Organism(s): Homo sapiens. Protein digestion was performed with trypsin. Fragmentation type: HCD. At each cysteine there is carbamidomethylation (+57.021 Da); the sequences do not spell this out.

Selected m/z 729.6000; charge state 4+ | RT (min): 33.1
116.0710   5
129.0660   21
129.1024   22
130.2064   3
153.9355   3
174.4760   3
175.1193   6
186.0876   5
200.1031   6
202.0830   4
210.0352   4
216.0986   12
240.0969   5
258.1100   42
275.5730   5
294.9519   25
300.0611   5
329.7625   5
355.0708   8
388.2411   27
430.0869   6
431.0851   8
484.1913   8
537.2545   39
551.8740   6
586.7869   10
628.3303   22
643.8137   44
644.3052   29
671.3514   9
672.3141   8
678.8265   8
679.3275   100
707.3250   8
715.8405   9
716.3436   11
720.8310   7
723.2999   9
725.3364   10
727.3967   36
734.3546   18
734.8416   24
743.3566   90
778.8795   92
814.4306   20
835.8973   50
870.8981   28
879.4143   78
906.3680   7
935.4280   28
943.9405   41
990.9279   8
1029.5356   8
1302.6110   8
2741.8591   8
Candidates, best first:
  GAELKEVSSQESNAQANVGSQ[+0.9840]EPADRGR: 99%
From protein: Cyclic nucleotide-gated channel alpha-3 (CNGA3, Q16281) | Protein positions: 104-131 | Taxon: Homo sapiens | Measured neutral mass: 2914.371 Da | Residues the ladder does not order: G1-A2, L4-E6, G19-E22, P23-D25, R26-G27
Peak annotations:
175.12	y1
388.24	y3
671.35	y6
537.25	y10++
586.79	y11++
643.81	y12++
679.33	y13++
743.36	y14++
778.88	y15++
835.90	y16++
879.41	y17++
943.94	y18++
672.31	y19+++
129.07	b2
258.11	b3
628.33	b6
727.40	b7
814.43	b8
1029.54	b10
715.84	b14++
734.35	y14-H2O++
734.84	y14-NH3++
870.90	y17-NH3++
935.43	y18-NH3++
240.10	b3-H2O
707.33	b14-NH3++
725.34	parent-NH3++++
186.09	int NA
200.10	int AQ
202.08	int SN
216.10	int SQ
716.34	b14++ M+1